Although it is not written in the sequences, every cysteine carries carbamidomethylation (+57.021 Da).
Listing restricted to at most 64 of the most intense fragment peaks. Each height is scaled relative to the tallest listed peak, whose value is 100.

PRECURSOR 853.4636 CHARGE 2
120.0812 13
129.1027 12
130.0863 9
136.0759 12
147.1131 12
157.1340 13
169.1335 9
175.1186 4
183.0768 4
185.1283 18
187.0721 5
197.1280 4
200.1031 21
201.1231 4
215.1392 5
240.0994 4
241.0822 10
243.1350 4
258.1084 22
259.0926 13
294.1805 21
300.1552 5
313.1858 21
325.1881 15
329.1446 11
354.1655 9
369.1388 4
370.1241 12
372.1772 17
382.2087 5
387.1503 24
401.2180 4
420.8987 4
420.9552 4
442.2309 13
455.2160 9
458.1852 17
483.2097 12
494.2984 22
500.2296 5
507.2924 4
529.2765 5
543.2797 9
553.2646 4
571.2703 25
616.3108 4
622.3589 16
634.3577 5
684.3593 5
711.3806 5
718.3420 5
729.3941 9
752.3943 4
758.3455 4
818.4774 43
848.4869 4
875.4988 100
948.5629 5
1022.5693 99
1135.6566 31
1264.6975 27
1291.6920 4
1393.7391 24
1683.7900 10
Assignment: IAQEEIFGPVQSIFK (99%)
Formula: C80H124N18O23
Calculated monoisotopic mass: 1704.9087 Da
Precursor mass error: +2.3 ppm
Bonds covered: 11 of 14
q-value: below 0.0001
Residues whose order the peaks leave open: I1-A2, P9-V10, S12-I13
Peak annotations:
- y8, 875.4988
- y9, 1022.5693
- y7, 818.4774
- y10, 1135.6566
- y11, 1264.6975
- b5, 571.2703
- y12, 1393.7391
- int QEE, 387.1503
- y4, 494.2984
- int QE, 258.1084
- y2, 294.1805
- b3, 313.1858
- int AQ, 200.1031
- b2, 185.1283
- int EEI, 372.1772
- y5, 622.3589
- int PVQ, 325.1881
- b4, 442.2309
- imm F, 120.0812
- int EE, 259.0926
- a2, 157.1340
- y1, 147.1131
- y1-H2O, 129.1027
- int AQE, 329.1446
- int EE-H2O, 241.0822
- int PV-CO, 169.1335
- int EEI-H2O, 354.1655
- a5, 543.2797
- y1-NH3, 130.0863
- int GPVQ, 382.2087
- int EI-CO, 215.1392
- b6, 684.3593
- int SI, 201.1231
- int QE-H2O, 240.0994
- int PV, 197.1280
- int QEE-H2O, 369.1388
- int FGPV, 401.2180
- int EI, 243.1350
- y13-H2O^2+, 752.3943
- b5-H2O, 553.2646

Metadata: The sample is from Drosophila melanogaster. Sample conditions: material: flight muscle. The digesting enzyme was trypsin. Tandem mass spectra were obtained on Q Exactive HF by means of HCD fragmentation.